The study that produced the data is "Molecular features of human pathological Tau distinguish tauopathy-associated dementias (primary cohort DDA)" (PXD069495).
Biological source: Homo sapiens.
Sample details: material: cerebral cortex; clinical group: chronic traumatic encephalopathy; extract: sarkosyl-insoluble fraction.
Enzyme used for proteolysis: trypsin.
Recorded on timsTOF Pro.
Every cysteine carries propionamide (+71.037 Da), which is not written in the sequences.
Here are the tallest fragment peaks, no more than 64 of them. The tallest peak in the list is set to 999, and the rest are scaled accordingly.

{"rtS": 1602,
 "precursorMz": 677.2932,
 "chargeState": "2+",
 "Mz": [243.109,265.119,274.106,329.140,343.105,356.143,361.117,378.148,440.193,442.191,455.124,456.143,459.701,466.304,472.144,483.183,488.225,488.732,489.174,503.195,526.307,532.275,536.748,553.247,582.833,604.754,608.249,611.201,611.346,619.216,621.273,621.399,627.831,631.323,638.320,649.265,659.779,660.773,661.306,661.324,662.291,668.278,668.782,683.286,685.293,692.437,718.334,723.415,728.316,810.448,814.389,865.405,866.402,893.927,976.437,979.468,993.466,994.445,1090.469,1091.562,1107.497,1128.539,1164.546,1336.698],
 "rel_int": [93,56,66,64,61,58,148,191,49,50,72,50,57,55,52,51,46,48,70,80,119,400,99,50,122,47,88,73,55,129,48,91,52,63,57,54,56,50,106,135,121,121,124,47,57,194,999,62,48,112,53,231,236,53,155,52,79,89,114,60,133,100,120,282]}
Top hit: DMNQFGEGEQAK (0.99)
Calculated monoisotopic mass: 1352.5667 Da
Precursor mass error: +3.8 ppm
Bond coverage: 6 of 11
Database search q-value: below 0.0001
Species: Homo sapiens
Measured neutral mass: 1352.572 Da
Stretches of unproven order: D1-M2, G8-K12
Fragment ions: 532.275 [y5], 661.324 [y6], 718.334 [y7], 865.405 [y8], 993.466 [y9], 1107.497 [y10], 361.117 [b3], 489.174 [b4], 976.437 [y9-17], 488.225 [y9-18(2+)], 1090.469 [y10-17], 343.105 [b3-18], 472.144 [b4-17], 619.216 [b5-17], 668.278 [p-18(2+)], 668.782 [p-17(2+)], 243.109 [int(NQ)], 866.402 [y8+i]